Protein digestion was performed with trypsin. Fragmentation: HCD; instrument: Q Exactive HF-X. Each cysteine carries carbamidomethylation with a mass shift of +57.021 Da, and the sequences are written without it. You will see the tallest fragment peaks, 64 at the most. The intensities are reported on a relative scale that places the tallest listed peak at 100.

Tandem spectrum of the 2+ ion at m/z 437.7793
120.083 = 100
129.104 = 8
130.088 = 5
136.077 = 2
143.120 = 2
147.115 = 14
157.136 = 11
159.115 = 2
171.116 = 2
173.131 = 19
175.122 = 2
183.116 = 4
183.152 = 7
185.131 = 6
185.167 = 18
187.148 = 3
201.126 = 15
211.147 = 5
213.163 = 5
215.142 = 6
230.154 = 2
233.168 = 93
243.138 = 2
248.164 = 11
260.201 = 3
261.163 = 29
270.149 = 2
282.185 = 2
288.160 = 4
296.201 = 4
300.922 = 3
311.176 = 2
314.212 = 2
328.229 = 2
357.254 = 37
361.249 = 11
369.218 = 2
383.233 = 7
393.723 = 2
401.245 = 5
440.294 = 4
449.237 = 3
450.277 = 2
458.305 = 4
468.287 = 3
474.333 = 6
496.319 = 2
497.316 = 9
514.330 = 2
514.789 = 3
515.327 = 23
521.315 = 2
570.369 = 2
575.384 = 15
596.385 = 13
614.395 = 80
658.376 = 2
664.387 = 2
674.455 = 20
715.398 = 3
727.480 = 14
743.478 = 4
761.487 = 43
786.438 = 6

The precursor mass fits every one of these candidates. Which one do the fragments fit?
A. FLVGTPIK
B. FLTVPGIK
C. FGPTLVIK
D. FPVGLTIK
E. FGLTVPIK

A, peptide FLVGTPIK. How many b and y ions match? 8 for A, 5 for B, 3 for C, 5 for D and 4 for E.

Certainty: 99%
Peak assignments:
ion	m/z
imm. F	120.083
y1-H2O	129.104
y1-NH3	130.088
y1	147.115
int(PI-CO)	183.152
int(LV-CO)	185.167
int(PI)	211.147
int(LV)	213.163
a2	233.168
y2	260.201
b2	261.163
y3	357.254
int(GTPI)	369.218
y4-H2O	440.294
y4	458.305
y5-H2O	497.316
y5	515.327
y6-H2O	596.385
y6	614.395
y7	727.480
Likely interfering peptide: ISVTILTK, 2+, precursor 437.79. Ions: b2 201.126, y2 248.164, y3 361.249, b4 401.245, y4 474.333, b5 514.330, y5 575.384, y6 674.455, y7 761.487